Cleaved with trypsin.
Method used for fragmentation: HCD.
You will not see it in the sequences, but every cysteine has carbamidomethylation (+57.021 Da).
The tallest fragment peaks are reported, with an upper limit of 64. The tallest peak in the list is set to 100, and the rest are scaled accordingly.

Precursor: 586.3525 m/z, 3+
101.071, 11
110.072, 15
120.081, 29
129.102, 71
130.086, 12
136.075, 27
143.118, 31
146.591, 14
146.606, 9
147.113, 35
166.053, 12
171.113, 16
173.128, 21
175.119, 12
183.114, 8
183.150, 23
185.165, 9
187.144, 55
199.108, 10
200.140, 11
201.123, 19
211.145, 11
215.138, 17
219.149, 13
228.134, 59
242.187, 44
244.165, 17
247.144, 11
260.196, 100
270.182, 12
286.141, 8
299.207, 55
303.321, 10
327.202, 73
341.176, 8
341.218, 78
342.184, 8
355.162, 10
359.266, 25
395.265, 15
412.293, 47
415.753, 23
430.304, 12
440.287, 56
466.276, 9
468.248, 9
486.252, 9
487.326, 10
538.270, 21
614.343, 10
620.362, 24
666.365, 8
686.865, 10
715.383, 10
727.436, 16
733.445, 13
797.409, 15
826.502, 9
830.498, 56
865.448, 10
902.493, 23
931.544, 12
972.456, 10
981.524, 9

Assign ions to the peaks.
147.113 -> y1; 359.266 -> y3; 620.362 -> y6; 733.445 -> y7; 830.498 -> y8; 415.753 -> y8^2+; 931.544 -> y9; 466.276 -> y9^2+; 242.187 -> b2; 440.287 -> b4; 727.436 -> b7; 826.502 -> b8; 129.102 -> y1-H2O; 130.086 -> y1-NH3; 215.138 -> y4-NH3^2+; 412.293 -> a4; 286.141 -> PTS internal; 327.202 -> KPT internal

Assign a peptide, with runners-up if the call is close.
LKPTSSIVTPLSSSLVK, confident

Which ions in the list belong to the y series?
y1, y3, y6, y7, y8 and y9.

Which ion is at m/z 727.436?
mz=727.436; ion=b7; description=the first 7 residues (LKPTSSI), charge 1+

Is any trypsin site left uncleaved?
There are none.

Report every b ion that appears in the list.
b2, b4, b7 and b8.